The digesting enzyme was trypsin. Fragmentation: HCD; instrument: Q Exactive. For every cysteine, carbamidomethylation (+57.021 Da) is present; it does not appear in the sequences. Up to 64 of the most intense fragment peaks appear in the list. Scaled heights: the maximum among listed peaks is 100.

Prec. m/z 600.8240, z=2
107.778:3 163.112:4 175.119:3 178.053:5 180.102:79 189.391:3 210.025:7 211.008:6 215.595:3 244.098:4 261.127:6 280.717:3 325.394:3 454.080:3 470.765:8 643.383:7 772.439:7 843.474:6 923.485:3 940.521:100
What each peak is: y1 +R at 175.119, y5 at 643.383, y6 +E at 772.439, y7 +A at 843.474, y8 +P at 940.521, y8(2+) at 470.765, b2 +IM(ox) at 261.127, y8-NH3 at 923.485
Potential peptides: {"IM(ox)PAENLLQR": 0.99}
PTMs: oxidation on M2 | Chemical formula: C51H89N15O16S | Theoretical neutral mass: 1199.6332 Da | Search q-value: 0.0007